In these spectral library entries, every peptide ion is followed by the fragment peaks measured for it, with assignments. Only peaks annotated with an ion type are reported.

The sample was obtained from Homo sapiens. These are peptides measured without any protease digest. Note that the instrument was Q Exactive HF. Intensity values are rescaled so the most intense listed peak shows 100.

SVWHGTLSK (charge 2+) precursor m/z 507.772
72.082  39 (imm. V)
74.061  6 (imm. T)
84.081  64 (imm. K-NH3)
86.097  47 (imm. L/I)
110.072  71 (imm. H)
129.103  78 (y(1)-H2O)
130.087  22 (y(1)-NH3)
147.113  35 (y(1))
159.092  83 (imm. W)
159.113  100 (a(2))
173.129  7 (LS-CO internal)
187.108  28 (b(2))
195.088  6 (HG internal)
201.124  6 (LS internal)
216.135  7 (y(2)-H2O)
234.145  19 (y(2))
321.682  8 (y(6)^2)
324.146  16 (WH internal)
409.218  7 (HGTL internal)
505.298  54 (y(5))
510.244  5 (b(4))
624.346  6 (y(6)-H2O)
642.357  51 (y(6))
828.435  59 (y(7))
How sure: confident

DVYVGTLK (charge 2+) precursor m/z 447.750
84.082  18 (imm. K-NH3)
86.097  50 (imm. L/I)
129.103  22 (y(1)-H2O)
130.087  6 (y(1)-NH3)
136.076  41 (imm. Y)
147.113  9 (y(1))
187.108  100 (a(2))
215.103  14 (b(2))
260.197  6 (y(2))
400.256  6 (y(4)-H2O)
418.267  20 (y(4))
517.336  12 (y(5))
680.399  32 (y(6))
How sure: confident

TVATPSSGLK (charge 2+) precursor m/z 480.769
70.066  14 (imm. P)
72.081  9 (imm. V)
74.061  6 (a(1))
84.081  23 (imm. K-NH3)
86.097  13 (imm. L/I)
129.103  32 (y(1)-H2O)
130.087  2 (y(1)-NH3)
145.097  3 (AT-CO internal)
147.113  3 (y(1))
173.092  6 (AT internal)
173.129  100 (a(2))
183.113  2 (b(2)-H2O)
201.124  39 (b(2))
272.160  5 (b(3))
404.250  3 (y(4))
442.229  3 (PSSGL internal)
588.336  30 (y(6))
689.383  8 (y(7))
742.412  7 (y(8)-H2O)
760.420  46 (y(8))
How sure: fairly confident

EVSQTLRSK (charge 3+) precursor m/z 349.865
74.061  17 (y(1)^2)
84.045  47 (imm. E-H2O)
84.082  35 (imm. K-NH3)
86.097  33 (imm. L/I)
129.103  31 (y(1)-H2O)
130.087  7 (y(1)-NH3)
147.113  8 (y(1))
201.124  33 (a(2))
211.108  15 (b(2)-H2O)
234.146  6 (y(2))
390.246  14 (y(3))
503.332  21 (y(4))
604.379  100 (y(5))
715.412  22 (y(6)-NH3)
819.471  23 (y(7))
How sure: confident